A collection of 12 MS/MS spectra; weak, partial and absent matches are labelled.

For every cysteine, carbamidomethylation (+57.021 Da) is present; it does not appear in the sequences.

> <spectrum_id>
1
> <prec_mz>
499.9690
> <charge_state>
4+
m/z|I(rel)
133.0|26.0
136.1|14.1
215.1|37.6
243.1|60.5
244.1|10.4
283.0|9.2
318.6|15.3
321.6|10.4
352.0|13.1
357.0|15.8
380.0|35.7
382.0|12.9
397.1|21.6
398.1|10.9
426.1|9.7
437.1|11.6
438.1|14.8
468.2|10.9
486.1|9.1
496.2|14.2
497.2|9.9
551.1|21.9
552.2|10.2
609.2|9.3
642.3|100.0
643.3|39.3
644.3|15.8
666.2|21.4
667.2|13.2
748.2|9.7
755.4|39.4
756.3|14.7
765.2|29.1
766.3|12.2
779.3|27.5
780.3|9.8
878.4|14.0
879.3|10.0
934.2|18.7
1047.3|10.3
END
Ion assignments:
878.4 y7
496.2 y8(2+) +L
779.3 y12(2+)
666.2 b5-17
136.1 Imm-Y
879.3 y7 iso1
Possible sequences:
1. YYNQNCYLENQCLSK - 0.90
Chemical formula: C85H125N23O29S2 | Calculated mass: 1995.8455 Da | Precursor mass error: +0.7 ppm | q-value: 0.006 | Source protein: Serine/threonine protein kinase (Tery_1814, Q114K3) | Organism: Trichodesmium erythraeum | Precursor neutral mass: 1995.847 Da | Residues whose order the peaks leave open: Y1-N3, Q4-Y7, E9-K15

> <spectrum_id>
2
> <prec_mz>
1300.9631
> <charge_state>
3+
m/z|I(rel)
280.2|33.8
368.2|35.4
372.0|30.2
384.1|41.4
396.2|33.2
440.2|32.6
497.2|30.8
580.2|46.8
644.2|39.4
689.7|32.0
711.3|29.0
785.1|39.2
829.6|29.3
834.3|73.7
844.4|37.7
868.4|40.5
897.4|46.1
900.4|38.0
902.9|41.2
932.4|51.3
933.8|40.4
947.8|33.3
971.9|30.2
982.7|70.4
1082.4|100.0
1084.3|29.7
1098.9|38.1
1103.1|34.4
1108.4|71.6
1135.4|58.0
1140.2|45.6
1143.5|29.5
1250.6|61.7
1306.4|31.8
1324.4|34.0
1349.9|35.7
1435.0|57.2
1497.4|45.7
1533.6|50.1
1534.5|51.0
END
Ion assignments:
834.3 y7
1135.4 y10 +ATE
1533.6 y14
396.2 b4
497.2 b5 +T
711.3 b7 +TL
1082.4 b10 +NKE
1250.6 b12 +PA
1098.9 b22(2+)
580.2 b6-18
1534.5 y14 iso1
Possible sequences:
1. (pyro)-QQGVTTLNKEPANTSSSTTPVATAPISTATENQENSSR - 0.60
Precursor neutral mass: 3899.867 Da

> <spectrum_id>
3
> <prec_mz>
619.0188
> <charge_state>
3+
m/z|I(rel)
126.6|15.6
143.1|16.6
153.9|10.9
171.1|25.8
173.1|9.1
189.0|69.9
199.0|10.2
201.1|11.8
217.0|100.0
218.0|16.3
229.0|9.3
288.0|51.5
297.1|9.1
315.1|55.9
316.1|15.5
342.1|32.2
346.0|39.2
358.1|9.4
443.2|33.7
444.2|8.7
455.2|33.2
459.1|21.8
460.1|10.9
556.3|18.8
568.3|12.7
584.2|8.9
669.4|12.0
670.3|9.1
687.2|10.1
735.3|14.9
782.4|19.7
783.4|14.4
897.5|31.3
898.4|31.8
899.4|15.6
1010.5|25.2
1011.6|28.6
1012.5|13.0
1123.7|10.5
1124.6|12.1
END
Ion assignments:
218.0 y2 +AK
315.1 y3 +P
443.2 y4 +K
556.3 y5 +L
669.4 y6 +L
782.4 y7 +L
897.5 y8 +D
1010.5 y9 +I
1123.7 y10 +L
735.3 y13(2+) +TDE
217.0 b2 +SE
288.0 b3 +A
201.1 y2-17
297.1 y3-18
199.0 b2-18
189.0 a2
444.2 y4 iso1
Possible sequences:
1. SEAVTDELIDLLLKPAK - 0.99
Chemical formula: C83H143N19O28 | Calculated mass: 1854.0350 Da | Precursor mass error: -0.2 ppm | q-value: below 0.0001 | Source protein: Alpha/beta hydrolase fold (Tery_3781, Q10Y46) | Organism: Trichodesmium erythraeum | Precursor neutral mass: 1854.035 Da | Residues whose order the peaks leave open: S1-E2, T5-E7, A16-K17

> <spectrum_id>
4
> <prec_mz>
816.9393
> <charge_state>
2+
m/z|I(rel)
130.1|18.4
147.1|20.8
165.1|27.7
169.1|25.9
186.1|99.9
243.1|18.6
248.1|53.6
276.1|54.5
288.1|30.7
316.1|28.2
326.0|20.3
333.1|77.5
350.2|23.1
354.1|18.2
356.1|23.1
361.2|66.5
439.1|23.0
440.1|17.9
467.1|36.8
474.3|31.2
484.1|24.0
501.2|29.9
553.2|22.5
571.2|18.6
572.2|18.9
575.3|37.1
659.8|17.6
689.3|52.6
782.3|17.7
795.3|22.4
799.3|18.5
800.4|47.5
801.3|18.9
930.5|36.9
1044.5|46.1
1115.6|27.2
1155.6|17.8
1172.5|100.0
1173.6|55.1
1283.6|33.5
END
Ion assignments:
147.1 y1 +K
248.1 y2 +T
361.2 y3 +L
474.3 y4 +I
575.3 y5 +T
689.3 y6 +N
930.5 y8 +LQ
1044.5 y9 +N
1115.6 y10 +A
1172.5 y11 +G
186.1 b2 +AN
333.1 b3 +F
130.1 y1-17
800.4 y7-17
1155.6 y11-17
169.1 b2-17
316.1 b3-17
501.2 b5-17
571.2 b6-18
572.2 b6-17
799.3 b8-17
801.3 y7-17 iso1
1173.6 y11 iso1
Possible sequences:
1. ANFQGANLQNTILTK - 0.99
Chemical formula: C71H117N21O23 | Calculated mass: 1631.8631 Da | Precursor mass error: +0.6 ppm | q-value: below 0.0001 | Source protein: Pentapeptide repeat (Tery_2129, Q113G1) | Organism: Trichodesmium erythraeum | Precursor neutral mass: 1631.864 Da | Residues whose order the peaks leave open: A1-N2, L8-Q9

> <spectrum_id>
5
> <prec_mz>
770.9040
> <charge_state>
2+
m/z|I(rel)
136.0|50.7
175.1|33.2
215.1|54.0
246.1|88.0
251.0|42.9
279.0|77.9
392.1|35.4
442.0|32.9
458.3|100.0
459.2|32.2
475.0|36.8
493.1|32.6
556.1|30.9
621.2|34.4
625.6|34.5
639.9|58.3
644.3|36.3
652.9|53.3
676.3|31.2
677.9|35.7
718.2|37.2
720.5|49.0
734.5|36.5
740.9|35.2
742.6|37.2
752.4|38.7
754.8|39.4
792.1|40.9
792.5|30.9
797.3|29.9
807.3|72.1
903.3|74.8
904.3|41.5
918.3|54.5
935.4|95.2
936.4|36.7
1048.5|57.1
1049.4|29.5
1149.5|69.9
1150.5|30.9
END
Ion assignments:
175.1 y1 +R
458.3 y4 +GLL
644.3 y6 +AD
807.3 y7 +Y
935.4 y8 +Q
1048.5 y9 +I
1149.5 y10 +T
279.0 b2 +DY
392.1 b3 +L
493.1 b4 +T
251.0 a2
136.0 Imm-Y
459.2 y4 iso1
936.4 y8 iso1
1049.4 y9 iso1
1150.5 y10 iso1
Possible sequences:
1. DYLTIQYADGLLR - 0.99
Chemical formula: C70H109N17O22 | Calculated mass: 1539.7933 Da | Precursor mass error: +0.1 ppm | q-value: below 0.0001 | Source protein: Transcription-repair-coupling factor (mfd, Q114Y2) | Organism: Trichodesmium erythraeum | Precursor neutral mass: 1539.793 Da | Residues whose order the peaks leave open: D1-Y2, A8-D9, G10-L12

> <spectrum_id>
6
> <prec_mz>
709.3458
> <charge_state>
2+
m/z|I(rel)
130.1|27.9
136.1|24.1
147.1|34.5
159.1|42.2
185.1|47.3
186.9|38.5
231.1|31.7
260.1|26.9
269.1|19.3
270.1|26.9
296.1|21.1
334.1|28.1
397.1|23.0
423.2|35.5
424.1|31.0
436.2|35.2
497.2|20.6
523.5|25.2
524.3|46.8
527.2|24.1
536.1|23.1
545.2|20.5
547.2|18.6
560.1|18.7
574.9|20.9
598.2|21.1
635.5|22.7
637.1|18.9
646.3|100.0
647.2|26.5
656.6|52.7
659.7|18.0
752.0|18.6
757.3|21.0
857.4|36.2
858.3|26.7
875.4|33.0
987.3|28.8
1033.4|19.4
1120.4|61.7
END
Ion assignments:
147.1 y1 +K
260.1 y2 +L
423.2 y3 +Y
524.3 y4 +T
857.4 y7 +FAD
130.1 y1-17
136.1 Imm-Y
Possible sequences:
1. QTTTEFADTYLK - 0.90
Chemical formula: C63H96N14O23 | Calculated mass: 1416.6773 Da | Precursor mass error: -0.2 ppm | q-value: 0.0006 | Source protein: PfkB (Tery_2734, Q111A6) | Organism: Trichodesmium erythraeum | Precursor neutral mass: 1416.677 Da | Residues whose order the peaks leave open: Q1-E5, F6-D8

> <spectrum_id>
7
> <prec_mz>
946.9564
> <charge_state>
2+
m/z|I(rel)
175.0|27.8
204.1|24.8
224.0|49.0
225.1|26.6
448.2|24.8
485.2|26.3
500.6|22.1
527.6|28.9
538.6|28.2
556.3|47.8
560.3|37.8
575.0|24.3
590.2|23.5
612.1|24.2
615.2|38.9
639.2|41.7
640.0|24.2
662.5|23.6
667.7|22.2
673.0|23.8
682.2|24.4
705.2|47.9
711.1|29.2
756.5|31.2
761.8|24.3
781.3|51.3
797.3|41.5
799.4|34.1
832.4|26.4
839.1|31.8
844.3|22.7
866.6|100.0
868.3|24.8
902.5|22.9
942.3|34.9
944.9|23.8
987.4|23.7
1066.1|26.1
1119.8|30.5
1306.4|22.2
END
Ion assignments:
204.1 y2 +GK
560.3 y5 +LGW
1306.4 y11
832.4 y14(2+) +EEV
682.2 b6-18
902.5 a8
Possible sequences:
1. TKEEVITECQDLGWGK - 0.90
Chemical formula: C81H129N21O29S | Calculated mass: 1891.8986 Da | Precursor mass error: -0.2 ppm | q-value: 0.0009 | Source protein: Tryptophan--tRNA ligase (trpS, Q10VR7) | Organism: Trichodesmium erythraeum | Precursor neutral mass: 1891.898 Da | Residues whose order the peaks leave open: T1-K2, E3-V5, I6-D11, L12-W14, G15-K16

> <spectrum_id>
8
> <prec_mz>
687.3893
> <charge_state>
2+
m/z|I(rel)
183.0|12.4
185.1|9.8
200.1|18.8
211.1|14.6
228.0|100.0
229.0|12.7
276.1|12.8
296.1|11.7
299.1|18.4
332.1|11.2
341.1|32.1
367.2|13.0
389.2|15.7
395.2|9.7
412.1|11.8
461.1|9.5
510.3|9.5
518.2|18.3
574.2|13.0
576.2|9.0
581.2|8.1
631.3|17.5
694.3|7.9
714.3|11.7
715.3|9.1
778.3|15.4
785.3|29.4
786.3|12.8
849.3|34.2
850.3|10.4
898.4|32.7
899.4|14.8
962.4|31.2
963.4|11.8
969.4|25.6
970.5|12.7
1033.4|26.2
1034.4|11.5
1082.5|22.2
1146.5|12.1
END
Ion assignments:
276.1 y2 +EK
389.2 y3 +I
518.2 y4 +E
631.3 y5 +L
778.3 y6 +M(ox)
849.3 y7 +A
962.4 y8 +L
1033.4 y9 +A
1146.5 y10 +L
228.0 b2 +IN
341.1 b3 +L
412.1 b4 +A
211.1 b2-17
395.2 b4-17
200.1 a2
850.3 y7 iso1
963.4 y8 iso1
1034.4 y9 iso1
Possible sequences:
1. INLALAM(ox)LEIEK - 0.99
Chemical formula: C61H108N14O19S | Calculated mass: 1372.7636 Da | Precursor mass error: +0.3 ppm | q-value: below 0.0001 | Source protein: TPR repeat (Tery_3950, Q10XP6) | Organism: Trichodesmium erythraeum | Precursor neutral mass: 1372.764 Da | Residues whose order the peaks leave open: I1-N2, E11-K12

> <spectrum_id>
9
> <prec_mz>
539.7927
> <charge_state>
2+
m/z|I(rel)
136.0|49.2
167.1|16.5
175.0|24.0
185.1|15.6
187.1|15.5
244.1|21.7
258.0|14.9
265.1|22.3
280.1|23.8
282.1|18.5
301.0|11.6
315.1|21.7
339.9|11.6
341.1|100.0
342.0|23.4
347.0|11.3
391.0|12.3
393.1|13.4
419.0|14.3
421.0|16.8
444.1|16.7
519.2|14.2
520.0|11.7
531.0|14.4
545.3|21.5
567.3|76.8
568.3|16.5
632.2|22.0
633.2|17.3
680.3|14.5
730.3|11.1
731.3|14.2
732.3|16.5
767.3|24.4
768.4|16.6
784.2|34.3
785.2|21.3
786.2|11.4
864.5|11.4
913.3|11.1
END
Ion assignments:
244.1 y2 +PK
341.1 y3 +P
567.3 y5 +PE
680.3 y6 +I
767.3 y7 +S
864.5 y8 +P
187.1 a2
531.0 precursor-18(2+)
568.3 y5 iso1
Possible sequences:
1. VDPSIPEPPK - 0.99
Chemical formula: C49H79N11O16 | Calculated mass: 1077.5706 Da | Precursor mass error: +0.2 ppm | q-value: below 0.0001 | Source protein: Signal recognition particle receptor FtsY (ftsY, Q118A5) | Organism: Trichodesmium erythraeum | Precursor neutral mass: 1077.571 Da | Residues whose order the peaks leave open: V1-D2, P6-E7, P9-K10

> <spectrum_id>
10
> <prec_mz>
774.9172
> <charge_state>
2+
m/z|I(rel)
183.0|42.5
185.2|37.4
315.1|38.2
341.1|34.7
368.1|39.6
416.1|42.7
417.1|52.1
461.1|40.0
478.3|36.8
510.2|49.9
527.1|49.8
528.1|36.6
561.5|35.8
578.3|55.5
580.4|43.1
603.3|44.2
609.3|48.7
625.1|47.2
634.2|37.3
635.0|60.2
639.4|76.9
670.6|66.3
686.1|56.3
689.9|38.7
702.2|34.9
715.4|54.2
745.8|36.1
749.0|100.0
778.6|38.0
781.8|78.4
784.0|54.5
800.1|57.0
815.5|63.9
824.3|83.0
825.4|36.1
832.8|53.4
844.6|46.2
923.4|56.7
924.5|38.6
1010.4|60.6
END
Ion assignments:
510.2 y4
609.3 y5 +V
824.3 y7 +NT
923.4 y8 +V
1010.4 y9 +S
825.4 y7 iso1
924.5 y8 iso1
Possible sequences:
1. (pyro)-QLVTNSVNTVYSIK - 0.90
Chemical formula: C69H113N17O23 | Calculated mass: 1547.8195 Da | Precursor mass error: +0.2 ppm | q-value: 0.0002 | Source protein: Chaperone protein DnaK (dnaK, Q114R4) | Organism: Trichodesmium erythraeum | Precursor neutral mass: 1547.820 Da | Residues whose order the peaks leave open: Q1-N5, N8-T9, Y11-K14

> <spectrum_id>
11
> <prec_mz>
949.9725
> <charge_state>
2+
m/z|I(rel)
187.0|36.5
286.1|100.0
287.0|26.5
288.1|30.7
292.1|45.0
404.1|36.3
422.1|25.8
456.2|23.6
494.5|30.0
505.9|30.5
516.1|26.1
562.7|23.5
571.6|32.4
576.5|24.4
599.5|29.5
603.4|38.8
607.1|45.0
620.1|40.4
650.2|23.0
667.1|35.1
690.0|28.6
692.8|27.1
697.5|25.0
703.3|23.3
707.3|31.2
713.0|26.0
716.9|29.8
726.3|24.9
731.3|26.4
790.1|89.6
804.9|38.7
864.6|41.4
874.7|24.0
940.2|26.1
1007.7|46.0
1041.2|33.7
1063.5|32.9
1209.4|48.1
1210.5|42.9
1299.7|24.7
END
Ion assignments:
607.1 y5
1209.4 y10
187.0 b2 +GE
286.1 b3 +V
690.0 b6 +IYQ
1210.5 y10 iso1
Possible sequences:
1. GEVIYQSQEEEYVVVK - 0.90
Chemical formula: C85H131N19O30 | Calculated mass: 1897.9309 Da | Precursor mass error: -0.3 ppm | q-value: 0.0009 | Source protein: Uncharacterized protein (Tery_2394, Q112G2) | Organism: Trichodesmium erythraeum | Precursor neutral mass: 1897.930 Da | Residues whose order the peaks leave open: G1-E2, I4-Q6, S7-E11, Y12-K16

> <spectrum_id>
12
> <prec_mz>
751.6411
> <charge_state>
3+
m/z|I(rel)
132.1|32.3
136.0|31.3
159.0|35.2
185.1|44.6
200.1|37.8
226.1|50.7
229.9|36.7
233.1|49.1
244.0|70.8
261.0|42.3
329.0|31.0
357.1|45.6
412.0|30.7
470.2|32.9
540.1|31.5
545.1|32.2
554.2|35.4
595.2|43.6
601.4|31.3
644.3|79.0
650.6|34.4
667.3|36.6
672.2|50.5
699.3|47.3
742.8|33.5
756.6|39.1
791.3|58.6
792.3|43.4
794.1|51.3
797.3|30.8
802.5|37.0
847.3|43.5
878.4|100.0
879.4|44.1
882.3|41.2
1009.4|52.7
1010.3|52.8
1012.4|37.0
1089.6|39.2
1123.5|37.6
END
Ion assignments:
644.3 y5
791.3 y6 +F
878.4 y7 +S
1009.4 y8 +M
879.4 y7 iso1
Possible sequences:
1. NCDNDSM(ox)MFLMSFPEKDR - 0.30
2. NCDNDSMM(ox)FLMSFPEKDR - 0.25
Precursor neutral mass: 2251.901 Da

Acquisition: The sample was taken from Trichodesmium erythraeum IMS101. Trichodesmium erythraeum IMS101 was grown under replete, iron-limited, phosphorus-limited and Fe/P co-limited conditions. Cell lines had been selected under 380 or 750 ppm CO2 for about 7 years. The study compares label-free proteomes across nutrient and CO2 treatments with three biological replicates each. Recorded for this sample: strain: IMS101. Cleaved with trypsin. Note that the instrument was Orbitrap Fusion. Fragment m/z values are accurate only to about 0.5.